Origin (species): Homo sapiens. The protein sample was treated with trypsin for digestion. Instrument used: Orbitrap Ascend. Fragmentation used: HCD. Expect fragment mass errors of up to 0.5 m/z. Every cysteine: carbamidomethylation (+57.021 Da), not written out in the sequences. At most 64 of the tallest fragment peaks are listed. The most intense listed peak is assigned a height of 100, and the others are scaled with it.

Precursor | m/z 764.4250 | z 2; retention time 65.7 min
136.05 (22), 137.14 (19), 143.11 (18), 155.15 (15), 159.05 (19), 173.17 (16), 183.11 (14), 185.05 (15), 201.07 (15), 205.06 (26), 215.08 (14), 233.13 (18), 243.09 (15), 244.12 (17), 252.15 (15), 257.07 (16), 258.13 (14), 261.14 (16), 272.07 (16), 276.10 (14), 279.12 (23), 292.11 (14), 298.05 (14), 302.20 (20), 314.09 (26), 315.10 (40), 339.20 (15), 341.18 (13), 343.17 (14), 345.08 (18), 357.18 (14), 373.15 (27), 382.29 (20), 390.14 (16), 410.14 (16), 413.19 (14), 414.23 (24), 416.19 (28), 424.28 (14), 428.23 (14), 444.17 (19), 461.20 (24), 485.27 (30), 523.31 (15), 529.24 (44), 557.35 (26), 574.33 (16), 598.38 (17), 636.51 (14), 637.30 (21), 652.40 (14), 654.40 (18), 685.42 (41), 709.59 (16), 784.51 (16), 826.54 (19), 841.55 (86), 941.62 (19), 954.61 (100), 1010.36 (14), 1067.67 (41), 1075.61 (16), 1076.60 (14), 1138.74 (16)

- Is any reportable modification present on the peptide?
  Yes, record a heavy SILAC label on K15.

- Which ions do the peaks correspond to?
  y(9) = 954.61, y(8) = 841.55, y(10) = 1067.67, y(6) = 685.42, y(2) = 315.10, y(4) = 485.27, b(4)-NH3 = 373.15, b(2) = 205.06, b(6)-NH3 = 557.35, b(5) = 461.20, y(3) = 414.23, b(5)-NH3 = 444.17, b(9)-NH3 = 826.54, y(5) = 598.38, b(6) = 574.33, b(4) = 390.14, y(7) = 784.51, y(11) = 1138.74, y(1) = 155.15, b(3) = 276.10

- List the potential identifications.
  FGANAILGVSLAVCK(+8) (99%)

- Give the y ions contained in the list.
  y1, y2, y3, y4, y5, y6, y7, y8, y9, y10 and y11.

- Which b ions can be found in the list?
  b2, b3, b4, b5 and b6.

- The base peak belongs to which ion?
  The peak at m/z 954.61 comes from y(9), that is, the last 9 residues (LGVSLAVCK), charge 1+.

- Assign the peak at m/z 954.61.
  The ion y(9) accounts for m/z 954.61: the last 9 residues (LGVSLAVCK), charge 1+.